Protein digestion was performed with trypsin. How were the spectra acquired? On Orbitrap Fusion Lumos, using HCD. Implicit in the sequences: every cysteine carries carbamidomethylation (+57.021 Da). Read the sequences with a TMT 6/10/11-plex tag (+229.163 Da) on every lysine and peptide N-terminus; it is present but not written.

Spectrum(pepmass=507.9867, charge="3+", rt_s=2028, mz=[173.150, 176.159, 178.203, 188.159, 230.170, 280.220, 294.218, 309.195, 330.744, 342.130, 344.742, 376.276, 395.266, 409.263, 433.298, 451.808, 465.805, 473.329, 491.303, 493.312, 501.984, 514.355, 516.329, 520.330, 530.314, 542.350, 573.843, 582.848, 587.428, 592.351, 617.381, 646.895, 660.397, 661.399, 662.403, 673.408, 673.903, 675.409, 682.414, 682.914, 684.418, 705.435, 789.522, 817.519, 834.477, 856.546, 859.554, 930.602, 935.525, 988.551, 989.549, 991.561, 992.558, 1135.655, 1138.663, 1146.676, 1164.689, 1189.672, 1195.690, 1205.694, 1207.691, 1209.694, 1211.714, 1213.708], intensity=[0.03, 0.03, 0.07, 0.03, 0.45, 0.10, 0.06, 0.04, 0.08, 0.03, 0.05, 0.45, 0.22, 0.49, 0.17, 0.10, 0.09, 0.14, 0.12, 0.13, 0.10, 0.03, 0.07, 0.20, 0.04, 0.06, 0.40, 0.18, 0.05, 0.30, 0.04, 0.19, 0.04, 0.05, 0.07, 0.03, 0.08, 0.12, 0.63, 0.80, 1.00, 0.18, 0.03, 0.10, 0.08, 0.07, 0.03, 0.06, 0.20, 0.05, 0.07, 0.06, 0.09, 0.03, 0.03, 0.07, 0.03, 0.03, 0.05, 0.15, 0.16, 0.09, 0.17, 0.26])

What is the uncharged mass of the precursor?
A neutral mass of 1520.938 Da follows from (m/z − 1.00728) × 3.

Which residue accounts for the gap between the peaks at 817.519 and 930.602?
The residue matching the gap of 113.083 is leucine or isoleucine (L/I), residue mass 113.084.

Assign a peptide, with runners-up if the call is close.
{"KTEITDK": "99%"}

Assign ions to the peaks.
230.17 -> tag ion, 294.22 -> b(1)^2+, 344.74 -> b(2)^2+, 376.28 -> y(1), 409.26 -> b(3)^2+, 465.81 -> b(4)^2+, 491.30 -> y(2), 501.98 -> prec-H2O^3+, 516.33 -> b(5)^2+, 573.84 -> b(6)^2+, 587.43 -> b(1), 592.35 -> y(3), 705.44 -> y(4), 789.52 -> a(3), 817.52 -> b(3), 834.48 -> y(5), 930.60 -> b(4), 935.53 -> y(6), 1146.68 -> b(6)

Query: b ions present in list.
b1, b2, b3, b4, b5 and b6.

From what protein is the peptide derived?
RuvB-like 1 (Ruvbl1, P60122), residues 268 to 274.

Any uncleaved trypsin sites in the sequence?
Yes, 1: after K1.

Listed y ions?
y1, y2, y3, y4, y5 and y6.